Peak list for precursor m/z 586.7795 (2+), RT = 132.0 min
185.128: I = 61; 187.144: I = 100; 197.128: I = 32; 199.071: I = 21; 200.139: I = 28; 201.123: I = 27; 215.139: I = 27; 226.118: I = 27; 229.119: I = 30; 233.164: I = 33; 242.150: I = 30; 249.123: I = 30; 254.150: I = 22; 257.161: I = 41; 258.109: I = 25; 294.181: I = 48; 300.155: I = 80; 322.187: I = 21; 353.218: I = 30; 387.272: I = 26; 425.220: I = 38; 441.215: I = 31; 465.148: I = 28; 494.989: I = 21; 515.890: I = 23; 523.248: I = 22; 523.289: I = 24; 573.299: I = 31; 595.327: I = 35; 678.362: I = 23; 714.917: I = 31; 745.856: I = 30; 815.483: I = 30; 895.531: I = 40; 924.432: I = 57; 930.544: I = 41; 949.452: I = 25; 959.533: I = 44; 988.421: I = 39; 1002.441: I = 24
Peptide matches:
  ALDMM(+15.99)AVMFK: likely
  ALDM(+15.99)MAVMFK: unlikely
Too few site-determining ions to place the modification firmly.
Protein match: Sulfide-quinone reductase (CT1087, Q8KDG3); Location: 202-211; Precursor neutral mass: 1171.544 Da
Peaks accounted for (best match): 185.128: b2+, 294.181: y2+, 300.155: b3+, 425.220: y3+, 465.148: internal-DMM(+15.99)A, 595.327: y5+, 678.362: y6-CH4SO+, 924.432: y8-CH4SO+, 988.421: y8+

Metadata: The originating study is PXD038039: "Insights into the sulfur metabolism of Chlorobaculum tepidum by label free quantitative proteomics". The analysed material came from Chlorobaculum tepidum TLS. Conditions of this sample: material: whole cell lysate; time: 40 hours post incubation. Proteolytic enzyme: trypsin. Fragmentation by HCD.